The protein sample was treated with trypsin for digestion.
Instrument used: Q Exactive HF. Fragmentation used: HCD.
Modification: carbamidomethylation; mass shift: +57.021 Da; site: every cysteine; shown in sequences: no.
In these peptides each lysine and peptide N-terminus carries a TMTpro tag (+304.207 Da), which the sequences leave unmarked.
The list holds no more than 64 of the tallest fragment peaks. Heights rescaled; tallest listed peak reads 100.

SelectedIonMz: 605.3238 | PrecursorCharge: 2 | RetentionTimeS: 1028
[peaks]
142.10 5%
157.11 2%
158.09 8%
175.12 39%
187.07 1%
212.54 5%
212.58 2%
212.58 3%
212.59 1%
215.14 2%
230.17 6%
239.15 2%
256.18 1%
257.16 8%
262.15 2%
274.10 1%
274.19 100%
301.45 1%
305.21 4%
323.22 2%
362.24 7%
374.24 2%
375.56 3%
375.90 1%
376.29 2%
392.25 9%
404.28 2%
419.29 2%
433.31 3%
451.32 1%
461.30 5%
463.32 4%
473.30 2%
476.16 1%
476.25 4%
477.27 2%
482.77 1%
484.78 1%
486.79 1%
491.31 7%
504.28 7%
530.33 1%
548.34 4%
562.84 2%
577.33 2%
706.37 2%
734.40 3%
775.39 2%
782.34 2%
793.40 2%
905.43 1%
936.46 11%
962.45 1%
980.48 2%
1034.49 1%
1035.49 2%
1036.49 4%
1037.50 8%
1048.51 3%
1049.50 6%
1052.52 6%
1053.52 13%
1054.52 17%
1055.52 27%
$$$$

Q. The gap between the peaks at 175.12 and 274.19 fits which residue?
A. The match is valine (V): gap 99.07, residue mass 99.07.

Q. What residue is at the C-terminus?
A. Residue: arginine (R).

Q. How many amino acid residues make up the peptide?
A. The peptide has 9 residues.

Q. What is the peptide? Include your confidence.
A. GVSGESDVR
P(correct): 0.98

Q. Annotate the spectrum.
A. 274.19 y2; 175.12 y1; 936.46 b7; 158.09 y1-NH3; 257.16 y2-NH3; 362.24 b1; 461.30 b2; 305.21 tag ion; 476.25 y4; 548.34 b3; 734.40 b5; 433.31 a2; 157.11 y1-H2O; 256.18 y2-H2O; 530.33 b3-H2O; 274.10 SGE internal; 187.07 GE internal

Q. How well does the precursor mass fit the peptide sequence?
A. The calculated m/z is 605.3234, so the error is +0.7 ppm.